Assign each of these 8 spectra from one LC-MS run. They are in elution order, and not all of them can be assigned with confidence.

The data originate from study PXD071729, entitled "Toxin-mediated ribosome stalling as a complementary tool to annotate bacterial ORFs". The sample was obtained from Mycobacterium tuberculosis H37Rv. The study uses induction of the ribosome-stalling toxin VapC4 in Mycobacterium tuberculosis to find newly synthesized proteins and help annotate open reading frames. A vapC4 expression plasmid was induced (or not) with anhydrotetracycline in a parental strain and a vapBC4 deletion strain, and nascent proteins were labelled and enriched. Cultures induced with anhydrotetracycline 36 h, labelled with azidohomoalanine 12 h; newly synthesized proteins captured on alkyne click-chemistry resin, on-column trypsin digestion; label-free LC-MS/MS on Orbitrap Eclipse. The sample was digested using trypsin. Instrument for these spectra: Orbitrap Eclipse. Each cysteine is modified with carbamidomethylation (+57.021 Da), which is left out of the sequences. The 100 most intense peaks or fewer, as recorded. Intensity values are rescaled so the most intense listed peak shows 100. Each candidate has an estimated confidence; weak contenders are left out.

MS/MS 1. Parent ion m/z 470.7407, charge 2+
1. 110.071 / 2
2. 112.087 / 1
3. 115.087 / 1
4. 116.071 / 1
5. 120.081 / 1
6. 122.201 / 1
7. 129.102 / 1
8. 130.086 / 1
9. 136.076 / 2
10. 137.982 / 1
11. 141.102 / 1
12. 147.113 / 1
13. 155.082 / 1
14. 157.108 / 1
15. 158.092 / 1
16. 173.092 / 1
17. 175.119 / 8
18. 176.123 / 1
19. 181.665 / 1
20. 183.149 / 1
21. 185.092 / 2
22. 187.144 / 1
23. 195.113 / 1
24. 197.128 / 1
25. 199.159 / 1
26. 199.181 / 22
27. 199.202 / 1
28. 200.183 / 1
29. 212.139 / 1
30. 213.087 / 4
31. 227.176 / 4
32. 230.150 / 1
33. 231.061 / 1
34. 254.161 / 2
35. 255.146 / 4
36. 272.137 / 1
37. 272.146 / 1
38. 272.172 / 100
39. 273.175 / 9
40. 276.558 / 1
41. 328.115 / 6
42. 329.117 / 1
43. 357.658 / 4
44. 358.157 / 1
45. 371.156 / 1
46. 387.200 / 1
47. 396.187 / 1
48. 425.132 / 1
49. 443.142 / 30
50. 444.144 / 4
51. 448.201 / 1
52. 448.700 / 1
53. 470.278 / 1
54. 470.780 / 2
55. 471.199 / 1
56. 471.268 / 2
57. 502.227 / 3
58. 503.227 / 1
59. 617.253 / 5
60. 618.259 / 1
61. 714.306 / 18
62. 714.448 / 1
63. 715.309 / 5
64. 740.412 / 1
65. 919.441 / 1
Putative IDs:
#1 LLPDDDPR [very strong, 99%]
Precursor error: +0.7 ppm; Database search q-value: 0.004; Stretches of unproven order: none
Peak annotations: 112.087 (immonium R-17), 157.108 (y1-18), 158.092 (y1-17), 175.119 (y1), 176.123 (y1 iso1), 185.092 (int. PD-28), 199.181 (a2), 200.183 (a2 iso1), 213.087 (int. PD), 227.176 (b2), 231.061 (int. DD), 254.161 (y2-18), 255.146 (y2-17), 272.172 (y2), 273.175 (y2 iso1), 328.115 (int. PDD), 329.117 (int. PDD iso1), 357.658 (y6^2), 358.157 (y6^2 iso1), 387.200 (y3), 443.142 (int. PDDD), 444.144 (int. PDDD iso1), 502.227 (y4), 503.227 (y4 iso1), 617.253 (y5), 618.259 (y5 iso1), 714.306 (y6), 715.309 (y6 iso1)

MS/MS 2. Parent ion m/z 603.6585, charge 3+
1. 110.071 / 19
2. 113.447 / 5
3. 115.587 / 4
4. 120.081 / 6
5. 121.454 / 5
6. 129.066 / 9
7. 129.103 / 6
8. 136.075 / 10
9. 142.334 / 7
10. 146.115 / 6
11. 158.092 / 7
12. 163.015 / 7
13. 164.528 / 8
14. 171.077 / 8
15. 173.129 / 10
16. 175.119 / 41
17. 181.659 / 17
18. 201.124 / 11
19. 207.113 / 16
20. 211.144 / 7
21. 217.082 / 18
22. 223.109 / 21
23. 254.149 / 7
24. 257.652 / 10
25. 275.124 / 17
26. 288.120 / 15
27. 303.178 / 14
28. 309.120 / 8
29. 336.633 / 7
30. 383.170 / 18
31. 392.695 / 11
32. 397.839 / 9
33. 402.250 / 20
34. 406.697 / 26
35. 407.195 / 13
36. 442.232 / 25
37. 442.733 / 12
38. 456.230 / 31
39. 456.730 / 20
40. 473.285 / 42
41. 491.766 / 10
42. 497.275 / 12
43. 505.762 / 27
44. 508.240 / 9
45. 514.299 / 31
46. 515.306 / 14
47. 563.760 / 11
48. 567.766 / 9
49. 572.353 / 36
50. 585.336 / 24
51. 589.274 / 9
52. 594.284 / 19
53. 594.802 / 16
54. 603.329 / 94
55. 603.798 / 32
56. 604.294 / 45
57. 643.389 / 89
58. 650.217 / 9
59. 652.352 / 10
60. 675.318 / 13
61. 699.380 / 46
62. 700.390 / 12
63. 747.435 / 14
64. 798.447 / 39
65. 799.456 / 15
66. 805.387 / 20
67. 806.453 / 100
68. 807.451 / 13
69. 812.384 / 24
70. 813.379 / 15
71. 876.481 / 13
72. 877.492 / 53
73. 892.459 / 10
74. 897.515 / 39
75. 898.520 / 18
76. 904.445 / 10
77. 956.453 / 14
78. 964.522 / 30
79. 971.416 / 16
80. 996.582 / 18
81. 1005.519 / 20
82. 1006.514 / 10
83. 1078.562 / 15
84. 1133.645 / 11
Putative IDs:
#1 TDAIHHHVVVNAPIER as its M+1 isotope [very strong, 99%]
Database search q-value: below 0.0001; Stretches of unproven order: T1-D2, I4-H6, P13-E15
Peak annotations: 110.071 (immonium H), 158.092 (y1-17), 175.119 (y1), 217.082 (b2), 257.652 (y4^2), 288.120 (b3), 406.697 (b7^2), 407.195 (b7^2 iso1), 456.230 (b8^2), 456.730 (b8^2 iso1), 497.275 (y4-17), 505.762 (b9^2), 514.299 (y4), 515.306 (y4 iso1), 585.336 (y5), 603.329 (precursor^3), 675.318 (b6), 699.380 (y6), 700.390 (y6 iso1), 798.447 (y7), 799.456 (y7 iso1), 812.384 (b7), 897.515 (y8), 898.520 (y8 iso1), 996.582 (y9), 1133.645 (y10)

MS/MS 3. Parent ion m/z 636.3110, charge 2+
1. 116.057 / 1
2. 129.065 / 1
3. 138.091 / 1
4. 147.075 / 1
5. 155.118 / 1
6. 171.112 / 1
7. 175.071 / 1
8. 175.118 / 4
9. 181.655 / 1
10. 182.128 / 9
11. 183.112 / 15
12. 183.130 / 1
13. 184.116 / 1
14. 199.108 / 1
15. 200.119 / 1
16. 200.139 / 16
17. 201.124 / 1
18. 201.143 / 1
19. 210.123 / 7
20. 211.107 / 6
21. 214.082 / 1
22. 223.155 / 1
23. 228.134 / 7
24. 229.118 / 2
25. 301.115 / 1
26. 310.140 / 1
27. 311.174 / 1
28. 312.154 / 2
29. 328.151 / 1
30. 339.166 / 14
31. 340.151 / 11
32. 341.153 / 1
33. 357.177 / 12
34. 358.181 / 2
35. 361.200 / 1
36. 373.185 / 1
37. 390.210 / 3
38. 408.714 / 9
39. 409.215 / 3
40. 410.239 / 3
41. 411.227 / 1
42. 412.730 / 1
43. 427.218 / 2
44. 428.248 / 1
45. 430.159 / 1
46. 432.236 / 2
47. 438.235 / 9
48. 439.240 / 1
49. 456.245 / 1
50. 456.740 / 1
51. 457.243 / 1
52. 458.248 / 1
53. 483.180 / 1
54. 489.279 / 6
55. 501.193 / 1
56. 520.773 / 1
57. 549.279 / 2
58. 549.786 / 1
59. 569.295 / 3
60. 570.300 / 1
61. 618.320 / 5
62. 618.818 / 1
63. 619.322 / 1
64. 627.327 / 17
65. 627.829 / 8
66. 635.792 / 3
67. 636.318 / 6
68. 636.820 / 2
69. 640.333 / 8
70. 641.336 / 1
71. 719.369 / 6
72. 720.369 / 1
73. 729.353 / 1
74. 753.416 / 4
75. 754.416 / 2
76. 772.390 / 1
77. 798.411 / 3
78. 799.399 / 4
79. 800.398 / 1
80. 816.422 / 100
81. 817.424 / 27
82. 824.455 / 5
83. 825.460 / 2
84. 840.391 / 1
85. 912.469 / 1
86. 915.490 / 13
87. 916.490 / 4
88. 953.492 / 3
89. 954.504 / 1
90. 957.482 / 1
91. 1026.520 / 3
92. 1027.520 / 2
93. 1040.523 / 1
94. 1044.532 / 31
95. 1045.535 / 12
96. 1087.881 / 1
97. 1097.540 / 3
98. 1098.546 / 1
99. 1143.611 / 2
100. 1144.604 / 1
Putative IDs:
#1 SSGSEAIAHAWR [strong, 90%]
Precursor error: +1.6 ppm; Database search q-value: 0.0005; Stretches of unproven order: none
Peak annotations: 147.075 (a2), 175.071 (b2), 175.118 (y1), 214.082 (b3-18), 301.115 (b4-18), 361.200 (y2), 412.730 (y7^2), 430.159 (b5-18), 432.236 (y3), 501.193 (b6-18), 520.773 (y9^2), 549.279 (y10^2), 569.295 (y4), 570.300 (y4 iso1), 640.333 (y5), 641.336 (y5 iso1), 753.416 (y6), 754.416 (y6 iso1), 824.455 (y7), 825.460 (y7 iso1), 840.391 (b9), 953.492 (y8), 1040.523 (y9), 1097.540 (y10), 1098.546 (y10 iso1)

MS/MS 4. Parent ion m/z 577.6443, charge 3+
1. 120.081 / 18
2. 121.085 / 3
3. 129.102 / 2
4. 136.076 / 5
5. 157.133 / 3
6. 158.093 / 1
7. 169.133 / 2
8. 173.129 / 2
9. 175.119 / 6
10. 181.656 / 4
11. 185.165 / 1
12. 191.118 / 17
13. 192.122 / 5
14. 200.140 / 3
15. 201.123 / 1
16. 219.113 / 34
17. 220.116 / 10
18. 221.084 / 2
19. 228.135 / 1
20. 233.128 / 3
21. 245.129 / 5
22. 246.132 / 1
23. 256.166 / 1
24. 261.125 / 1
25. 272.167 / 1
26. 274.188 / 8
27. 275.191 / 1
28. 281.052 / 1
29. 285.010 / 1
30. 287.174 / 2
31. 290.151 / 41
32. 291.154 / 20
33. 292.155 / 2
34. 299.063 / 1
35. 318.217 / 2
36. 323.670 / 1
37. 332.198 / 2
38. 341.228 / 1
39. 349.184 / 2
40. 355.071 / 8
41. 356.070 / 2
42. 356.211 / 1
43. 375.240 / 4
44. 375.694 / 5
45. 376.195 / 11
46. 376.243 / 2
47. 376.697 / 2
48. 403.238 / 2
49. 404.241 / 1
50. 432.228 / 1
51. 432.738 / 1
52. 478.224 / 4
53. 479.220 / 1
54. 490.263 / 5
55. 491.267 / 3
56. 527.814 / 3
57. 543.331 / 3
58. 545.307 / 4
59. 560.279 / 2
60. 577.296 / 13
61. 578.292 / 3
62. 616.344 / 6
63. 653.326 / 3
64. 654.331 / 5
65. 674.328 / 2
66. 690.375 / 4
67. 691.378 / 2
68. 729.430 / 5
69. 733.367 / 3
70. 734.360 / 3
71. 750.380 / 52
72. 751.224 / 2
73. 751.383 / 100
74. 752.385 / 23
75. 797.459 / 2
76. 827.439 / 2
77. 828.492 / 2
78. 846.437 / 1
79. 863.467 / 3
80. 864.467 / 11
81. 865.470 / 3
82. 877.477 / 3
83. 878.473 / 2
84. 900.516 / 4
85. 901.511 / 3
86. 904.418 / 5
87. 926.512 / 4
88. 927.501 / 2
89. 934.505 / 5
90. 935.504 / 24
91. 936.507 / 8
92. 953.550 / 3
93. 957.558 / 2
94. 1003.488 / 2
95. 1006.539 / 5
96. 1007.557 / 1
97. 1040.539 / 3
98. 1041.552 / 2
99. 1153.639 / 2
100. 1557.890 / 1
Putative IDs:
#1 KLASYLGSGYIVESSR as its M+1 isotope [moderate, 75%]
Peak annotations: 136.076 (immonium Y), 158.093 (y1-17), 175.119 (y1), 245.129 (y2-17), 246.132 (y2-17 iso1), 349.184 (y3), 478.224 (y4), 545.307 (b5-18), 690.375 (y6), 691.378 (y6 iso1), 877.477 (b9), 878.473 (b9 iso1), 1040.539 (b10), 1153.639 (b11)

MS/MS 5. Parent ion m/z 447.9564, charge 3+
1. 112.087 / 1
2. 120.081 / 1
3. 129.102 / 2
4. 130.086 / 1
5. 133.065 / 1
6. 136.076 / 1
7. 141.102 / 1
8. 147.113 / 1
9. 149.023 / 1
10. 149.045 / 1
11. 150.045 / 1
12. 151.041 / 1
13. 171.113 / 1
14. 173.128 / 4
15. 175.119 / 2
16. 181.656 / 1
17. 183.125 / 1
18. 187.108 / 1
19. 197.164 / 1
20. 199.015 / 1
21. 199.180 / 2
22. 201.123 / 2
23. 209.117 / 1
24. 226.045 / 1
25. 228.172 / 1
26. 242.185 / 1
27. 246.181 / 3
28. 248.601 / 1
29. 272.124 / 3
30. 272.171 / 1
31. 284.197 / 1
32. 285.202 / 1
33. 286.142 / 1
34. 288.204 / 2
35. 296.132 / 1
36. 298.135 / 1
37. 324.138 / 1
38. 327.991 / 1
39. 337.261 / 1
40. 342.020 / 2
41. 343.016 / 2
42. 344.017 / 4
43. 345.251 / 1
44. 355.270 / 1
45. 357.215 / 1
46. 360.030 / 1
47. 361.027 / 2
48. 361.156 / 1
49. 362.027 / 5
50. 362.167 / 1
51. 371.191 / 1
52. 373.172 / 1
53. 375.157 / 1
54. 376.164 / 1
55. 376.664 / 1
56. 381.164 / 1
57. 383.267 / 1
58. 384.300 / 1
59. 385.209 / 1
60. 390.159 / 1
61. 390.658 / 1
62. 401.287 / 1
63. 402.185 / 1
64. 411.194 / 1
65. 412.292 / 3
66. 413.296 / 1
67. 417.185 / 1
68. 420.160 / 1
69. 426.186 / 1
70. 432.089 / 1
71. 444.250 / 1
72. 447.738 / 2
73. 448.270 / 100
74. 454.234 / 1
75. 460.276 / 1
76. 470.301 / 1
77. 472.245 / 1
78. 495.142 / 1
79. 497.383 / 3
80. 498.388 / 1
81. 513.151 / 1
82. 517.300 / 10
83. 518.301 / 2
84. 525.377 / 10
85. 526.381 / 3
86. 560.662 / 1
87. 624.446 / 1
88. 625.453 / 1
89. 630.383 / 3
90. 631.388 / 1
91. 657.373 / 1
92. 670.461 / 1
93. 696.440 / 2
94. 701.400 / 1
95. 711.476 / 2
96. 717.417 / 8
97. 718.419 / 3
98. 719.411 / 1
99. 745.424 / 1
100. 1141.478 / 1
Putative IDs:
#1 KLIGIVSIGDVVK as its M+1 isotope [very strong, 99%]
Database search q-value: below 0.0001; Stretches of unproven order: K1-L2
Peak annotations: 129.102 (y1-18), 130.086 (y1-17), 147.113 (y1), 173.128 (y3^2), 228.172 (y2-18), 242.185 (b2), 246.181 (y2), 272.124 (int. GDV), 284.197 (int. LIG), 285.202 (int. LIG iso1), 286.142 (int. IGD), 337.261 (b3-18), 345.251 (y3), 355.270 (b3), 357.215 (int. GIVS), 371.191 (int. GDVV), 373.172 (int. SIGD), 383.267 (int. IGIV), 384.300 (a4), 385.209 (int. IGDV), 412.292 (b4), 413.296 (b4 iso1), 460.276 (y4), 497.383 (a5), 498.388 (a5 iso1), 517.300 (y5), 518.301 (y5 iso1), 525.377 (b5), 526.381 (b5 iso1), 624.446 (b6), 625.453 (b6 iso1), 630.383 (y6), 631.388 (y6 iso1), 711.476 (b7), 717.417 (y7), 718.419 (y7 iso1)

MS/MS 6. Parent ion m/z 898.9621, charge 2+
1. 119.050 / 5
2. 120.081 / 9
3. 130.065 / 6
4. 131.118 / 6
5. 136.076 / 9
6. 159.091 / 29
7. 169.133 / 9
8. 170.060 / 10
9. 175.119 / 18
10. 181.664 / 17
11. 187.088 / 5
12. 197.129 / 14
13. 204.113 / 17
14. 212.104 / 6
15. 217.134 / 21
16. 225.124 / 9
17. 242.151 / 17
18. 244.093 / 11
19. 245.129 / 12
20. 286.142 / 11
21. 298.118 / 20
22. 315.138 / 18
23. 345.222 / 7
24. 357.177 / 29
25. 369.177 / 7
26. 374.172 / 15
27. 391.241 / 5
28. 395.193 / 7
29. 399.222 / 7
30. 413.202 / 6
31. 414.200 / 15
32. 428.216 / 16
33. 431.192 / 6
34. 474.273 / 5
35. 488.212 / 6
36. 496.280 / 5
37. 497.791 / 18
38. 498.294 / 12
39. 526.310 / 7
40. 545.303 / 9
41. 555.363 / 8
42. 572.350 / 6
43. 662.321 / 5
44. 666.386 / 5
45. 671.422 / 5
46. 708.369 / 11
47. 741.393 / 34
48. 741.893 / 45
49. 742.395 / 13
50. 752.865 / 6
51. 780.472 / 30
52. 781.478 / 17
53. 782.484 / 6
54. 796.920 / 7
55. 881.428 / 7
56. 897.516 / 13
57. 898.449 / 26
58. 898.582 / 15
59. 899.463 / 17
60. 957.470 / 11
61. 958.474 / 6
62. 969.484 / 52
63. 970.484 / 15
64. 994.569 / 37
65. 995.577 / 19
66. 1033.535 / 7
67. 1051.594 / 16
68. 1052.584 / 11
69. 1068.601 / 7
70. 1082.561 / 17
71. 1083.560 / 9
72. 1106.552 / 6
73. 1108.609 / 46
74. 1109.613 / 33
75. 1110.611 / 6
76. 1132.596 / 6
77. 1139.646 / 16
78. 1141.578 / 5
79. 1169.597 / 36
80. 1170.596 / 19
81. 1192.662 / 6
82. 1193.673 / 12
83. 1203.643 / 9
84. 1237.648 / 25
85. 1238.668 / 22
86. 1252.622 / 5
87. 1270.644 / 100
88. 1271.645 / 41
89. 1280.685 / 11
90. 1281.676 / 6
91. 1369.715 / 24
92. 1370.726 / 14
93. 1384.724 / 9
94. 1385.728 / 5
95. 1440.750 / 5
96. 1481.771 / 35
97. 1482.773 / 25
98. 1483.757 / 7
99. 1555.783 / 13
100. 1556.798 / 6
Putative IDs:
#1 IQDAVTSLAW[+3.9949]YAELGR [strong, 90%]
Precursor error: -0.5 ppm; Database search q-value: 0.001; Stretches of unproven order: I1-Q2, A9-W10, L14-G15
Peak annotations: 136.076 (immonium Y), 159.091 (immonium W), 175.119 (y1), 225.124 (b2-17), 242.151 (b2), 286.142 (int. DAV), 345.222 (y3), 357.177 (b3), 414.200 (int. QDAV), 428.216 (b4), 474.273 (y4), 545.303 (y5), 708.369 (y6), 881.428 (y7-17), 969.484 (y8), 970.484 (y8 iso1), 1082.561 (y9), 1083.560 (y9 iso1), 1169.597 (y10), 1170.596 (y10 iso1), 1252.622 (b11), 1270.644 (y11), 1271.645 (y11 iso1), 1369.715 (y12), 1370.726 (y12 iso1), 1440.750 (y13), 1555.783 (y14), 1556.798 (y14 iso1)

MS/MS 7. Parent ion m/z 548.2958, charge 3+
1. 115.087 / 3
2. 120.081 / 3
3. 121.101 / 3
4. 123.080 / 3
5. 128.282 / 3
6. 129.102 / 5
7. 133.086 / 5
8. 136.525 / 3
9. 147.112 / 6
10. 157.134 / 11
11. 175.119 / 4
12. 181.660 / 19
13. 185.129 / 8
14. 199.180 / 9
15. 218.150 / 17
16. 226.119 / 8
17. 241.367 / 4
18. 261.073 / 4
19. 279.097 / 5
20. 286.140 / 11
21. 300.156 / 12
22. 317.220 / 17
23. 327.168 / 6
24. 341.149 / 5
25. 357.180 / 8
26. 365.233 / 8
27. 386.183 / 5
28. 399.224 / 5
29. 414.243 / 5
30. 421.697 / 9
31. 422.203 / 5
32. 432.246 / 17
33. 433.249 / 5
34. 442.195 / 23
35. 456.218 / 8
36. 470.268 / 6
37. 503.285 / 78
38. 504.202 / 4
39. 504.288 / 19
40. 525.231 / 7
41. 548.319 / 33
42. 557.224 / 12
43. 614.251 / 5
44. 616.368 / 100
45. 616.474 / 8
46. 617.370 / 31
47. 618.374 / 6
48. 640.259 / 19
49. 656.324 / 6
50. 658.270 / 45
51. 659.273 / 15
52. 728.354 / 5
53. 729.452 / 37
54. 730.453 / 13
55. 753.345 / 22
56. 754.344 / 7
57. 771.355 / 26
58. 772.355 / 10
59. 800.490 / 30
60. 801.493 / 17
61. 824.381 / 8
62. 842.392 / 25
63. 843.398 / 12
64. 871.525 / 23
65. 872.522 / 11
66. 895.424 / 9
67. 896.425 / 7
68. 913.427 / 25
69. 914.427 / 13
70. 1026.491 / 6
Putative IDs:
#1 EDVADLAGAAVWGLVR as its M+1 isotope [very weak, 35%]
Peak annotations: 175.119 (y1), 286.140 (int. DVA), 300.156 (int. ADL), 357.180 (int. DLAG), 365.233 (y6^2), 399.224 (int. VADL), 729.452 (y6), 730.453 (y6 iso1), 753.345 (b8-18), 754.344 (b8-18 iso1), 771.355 (b8), 772.355 (b8 iso1), 800.490 (y7), 801.493 (y7 iso1), 824.381 (b9-18), 842.392 (b9), 843.398 (b9 iso1), 871.525 (y8), 872.522 (y8 iso1), 895.424 (b10-18), 896.425 (b10-18 iso1), 913.427 (b10), 914.427 (b10 iso1)

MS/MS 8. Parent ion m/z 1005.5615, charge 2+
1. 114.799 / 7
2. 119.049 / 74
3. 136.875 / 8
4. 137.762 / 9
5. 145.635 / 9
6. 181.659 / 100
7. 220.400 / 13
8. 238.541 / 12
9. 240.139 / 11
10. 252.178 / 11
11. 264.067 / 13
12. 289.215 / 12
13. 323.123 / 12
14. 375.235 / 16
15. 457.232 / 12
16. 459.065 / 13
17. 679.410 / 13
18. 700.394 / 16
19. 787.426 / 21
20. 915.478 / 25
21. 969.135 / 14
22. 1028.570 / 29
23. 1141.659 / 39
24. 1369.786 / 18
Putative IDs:
#1 EVLDLAEVILQSPLDISR [strong, 90%]
Precursor error: +2.0 ppm; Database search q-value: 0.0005; Stretches of unproven order: E1-D4, L5-A6, E7-V8, P13-D15, I16-R18
Peak annotations: 375.235 (y3), 457.232 (b4), 700.394 (y6), 787.426 (y7), 915.478 (y8), 1028.570 (y9), 1141.659 (y10), 1369.786 (y12)